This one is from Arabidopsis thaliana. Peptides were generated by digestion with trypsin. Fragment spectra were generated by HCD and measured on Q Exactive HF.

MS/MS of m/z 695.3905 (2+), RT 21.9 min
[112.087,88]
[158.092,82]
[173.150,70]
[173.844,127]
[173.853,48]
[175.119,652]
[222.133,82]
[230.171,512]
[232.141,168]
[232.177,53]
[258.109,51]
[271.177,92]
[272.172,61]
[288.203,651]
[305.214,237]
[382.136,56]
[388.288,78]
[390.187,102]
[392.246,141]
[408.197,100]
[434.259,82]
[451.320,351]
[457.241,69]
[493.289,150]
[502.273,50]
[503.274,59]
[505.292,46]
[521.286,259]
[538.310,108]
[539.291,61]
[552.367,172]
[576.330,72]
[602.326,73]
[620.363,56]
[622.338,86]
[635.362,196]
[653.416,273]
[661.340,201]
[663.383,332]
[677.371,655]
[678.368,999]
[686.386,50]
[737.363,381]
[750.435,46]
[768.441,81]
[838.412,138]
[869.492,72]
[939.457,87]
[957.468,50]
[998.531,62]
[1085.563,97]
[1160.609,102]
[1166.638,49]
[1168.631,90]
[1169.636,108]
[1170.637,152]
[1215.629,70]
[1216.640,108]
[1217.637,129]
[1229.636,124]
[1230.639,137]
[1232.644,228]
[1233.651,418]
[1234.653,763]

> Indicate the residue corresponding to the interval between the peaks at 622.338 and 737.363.
A difference of 115.025 is observed; it matches aspartate (D), residue mass 115.027.

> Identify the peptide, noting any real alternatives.
- [+304.2071]-SETDTTK[+304.2071] (high)

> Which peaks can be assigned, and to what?
b4 = 737.363, y1 = 451.320, y3 = 653.416, b2 = 521.286, whole tag = 305.214, y2 = 552.367, a2 = 493.289, b1 = 392.246, b5 = 838.412, b6 = 939.457, b3 = 622.338, y4 = 768.441, y5 = 869.492, y6 = 998.531, b2-H2O = 503.274, precursor-H2O²⁺ = 686.386, y4-H2O = 750.435

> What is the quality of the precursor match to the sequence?
The calculated value is m/z 695.3895, and the resulting error is +1.5 ppm.

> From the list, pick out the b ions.
b1, b2, b3, b4, b5 and b6.

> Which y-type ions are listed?
y1, y2, y3, y4, y5 and y6.